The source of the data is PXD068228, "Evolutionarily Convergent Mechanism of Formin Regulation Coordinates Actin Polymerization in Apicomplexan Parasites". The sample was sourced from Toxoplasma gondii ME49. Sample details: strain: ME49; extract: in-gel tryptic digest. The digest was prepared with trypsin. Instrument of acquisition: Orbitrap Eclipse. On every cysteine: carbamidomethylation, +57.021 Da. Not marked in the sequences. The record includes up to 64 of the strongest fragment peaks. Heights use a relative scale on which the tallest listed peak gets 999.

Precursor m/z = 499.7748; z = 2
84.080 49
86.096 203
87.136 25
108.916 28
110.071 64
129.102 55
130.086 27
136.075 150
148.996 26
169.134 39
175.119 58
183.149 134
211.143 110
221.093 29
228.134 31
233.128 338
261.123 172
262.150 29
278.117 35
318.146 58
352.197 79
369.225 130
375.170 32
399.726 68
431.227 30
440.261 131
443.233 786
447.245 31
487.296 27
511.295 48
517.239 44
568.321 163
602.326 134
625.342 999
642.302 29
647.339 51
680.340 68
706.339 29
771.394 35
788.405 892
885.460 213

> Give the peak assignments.
86.096: imm L/I, 136.075: imm Y, 175.119: y1, 183.149: a2, 211.143: b2, 221.093: int. YG, 233.128: int. PY-CO, 261.123: int. PY, 318.146: int. PYG, 352.197: y3-NH3, 369.225: y3, 375.170: int. PYGG, 431.227: b4, 440.261: y4, 443.233: y9++, 511.295: y5, 517.239: int. PYGGAA, 568.321: y6, 625.342: y7, 788.405: y8, 885.460: y9

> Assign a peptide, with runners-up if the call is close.
1. IPYGGAAPPR | almost certain

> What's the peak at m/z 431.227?
The signal at m/z 431.227 corresponds to b4, namely the first 4 residues (IPYG), charge 1+.